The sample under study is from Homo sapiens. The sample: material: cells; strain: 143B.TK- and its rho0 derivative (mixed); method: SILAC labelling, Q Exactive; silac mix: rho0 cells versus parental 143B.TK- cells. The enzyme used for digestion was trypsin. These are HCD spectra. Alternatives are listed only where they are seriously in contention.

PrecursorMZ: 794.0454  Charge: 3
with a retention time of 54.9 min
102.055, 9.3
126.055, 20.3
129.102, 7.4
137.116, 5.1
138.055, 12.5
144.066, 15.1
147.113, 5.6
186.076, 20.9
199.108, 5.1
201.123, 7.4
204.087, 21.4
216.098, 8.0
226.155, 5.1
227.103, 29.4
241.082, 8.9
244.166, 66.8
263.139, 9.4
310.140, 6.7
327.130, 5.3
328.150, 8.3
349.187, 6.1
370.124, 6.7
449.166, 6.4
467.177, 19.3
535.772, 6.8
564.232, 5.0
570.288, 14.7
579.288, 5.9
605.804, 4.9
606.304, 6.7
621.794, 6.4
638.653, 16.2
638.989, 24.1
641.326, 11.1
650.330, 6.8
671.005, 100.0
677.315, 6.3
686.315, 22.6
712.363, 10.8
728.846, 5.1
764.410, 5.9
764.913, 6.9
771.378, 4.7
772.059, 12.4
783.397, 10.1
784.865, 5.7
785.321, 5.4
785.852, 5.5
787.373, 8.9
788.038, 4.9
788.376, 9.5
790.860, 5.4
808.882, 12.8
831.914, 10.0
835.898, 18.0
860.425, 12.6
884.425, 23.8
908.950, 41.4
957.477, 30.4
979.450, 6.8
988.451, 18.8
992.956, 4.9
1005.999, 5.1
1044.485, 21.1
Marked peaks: 102.06 Imm-E; 129.10 y(1)-H2O; 147.11 y(1); 226.16 y(2)-H2O; 241.08 b(2); 244.17 y(2); 327.13 GPGD internal; 349.19 PPPG internal; 370.12 b(3); 449.17 b(4)-H2O; 467.18 b(4); 564.23 b(5); 570.29 y(6); 641.33 y(7); 671.01 y(21)(3+); 712.36 y(8); 783.40 y(9); 788.04 precursor-H2O(3+); 788.38 precursor-NH3(3+); 790.86 b(15)-NH3(2+); 831.91 y(17)(2+); 860.43 y(18)(2+); 908.95 y(19)(2+); 957.48 y(20)(2+); 1006.00 y(21)(2+)
Rank 1: [Gln->pyro-Glu]-QEEPPPGPQRPDQSAAAAGPGDPK
Reliability: firm
Other contenders: none
PTMs: cyclisation to pyroglutamate on the N-terminus | Calculated mass: 2379.1091 Da | Explained intensity: 49% | Taxon: Homo sapiens | Observed mass: 2379.114 Da